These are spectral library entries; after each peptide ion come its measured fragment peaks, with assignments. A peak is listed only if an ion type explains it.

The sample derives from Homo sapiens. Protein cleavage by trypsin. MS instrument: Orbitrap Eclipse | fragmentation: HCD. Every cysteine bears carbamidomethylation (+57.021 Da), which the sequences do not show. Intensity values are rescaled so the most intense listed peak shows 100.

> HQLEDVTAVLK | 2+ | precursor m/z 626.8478
129.102 100 y1-H2O
130.086 29 y1-NH3
147.113 81 y1
249.097 21 b2-NH3
260.196 47 y2
266.124 61 b2
359.264 15 y3
361.195 16 b3-H2O
403.194 35 b7-H2O++
438.718 20 b8-H2O++
722.339 21 b6
745.442 15 y7
805.377 25 b7-H2O
823.390 18 b7
876.416 20 b8-H2O
877.422 20 b8-H2O M+1
894.433 42 b8
987.579 45 y9
993.500 38 b9
1115.623 25 y10
Chance of being right: 99%